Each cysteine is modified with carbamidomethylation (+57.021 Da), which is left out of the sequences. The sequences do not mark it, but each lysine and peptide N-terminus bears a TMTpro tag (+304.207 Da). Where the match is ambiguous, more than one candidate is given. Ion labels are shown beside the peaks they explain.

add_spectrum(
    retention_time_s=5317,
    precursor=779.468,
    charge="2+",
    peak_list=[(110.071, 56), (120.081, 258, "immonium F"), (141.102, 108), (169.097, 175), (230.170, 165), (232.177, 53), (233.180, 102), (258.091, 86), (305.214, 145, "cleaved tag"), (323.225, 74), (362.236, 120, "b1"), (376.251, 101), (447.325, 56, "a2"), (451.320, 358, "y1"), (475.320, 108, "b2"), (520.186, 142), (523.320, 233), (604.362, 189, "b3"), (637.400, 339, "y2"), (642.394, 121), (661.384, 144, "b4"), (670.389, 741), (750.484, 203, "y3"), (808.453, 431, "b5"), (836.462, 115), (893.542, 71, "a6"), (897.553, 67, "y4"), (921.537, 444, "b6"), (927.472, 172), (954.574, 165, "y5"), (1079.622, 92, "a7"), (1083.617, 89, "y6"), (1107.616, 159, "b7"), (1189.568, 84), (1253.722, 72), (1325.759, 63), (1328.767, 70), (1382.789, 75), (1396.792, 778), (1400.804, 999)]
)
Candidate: GLEGFLWK
Probability correct: 0.99
Modifications: only the fixed ones
Monoisotopic mass: 1556.9212 Da
Share of listed intensity explained: 43%
Cleavages seen: 7 of 7
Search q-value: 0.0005
Stretches of unproven order: none

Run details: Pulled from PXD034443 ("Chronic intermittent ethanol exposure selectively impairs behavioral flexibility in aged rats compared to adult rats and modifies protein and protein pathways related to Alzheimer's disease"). organism=Rattus norvegicus. Sample details: material: hippocampus; time: aged (70 weeks old at start); tmt mix: ethanol gavage and water gavage rats; fraction: 5. Enzyme: trypsin. Which instrument? Q Exactive HF.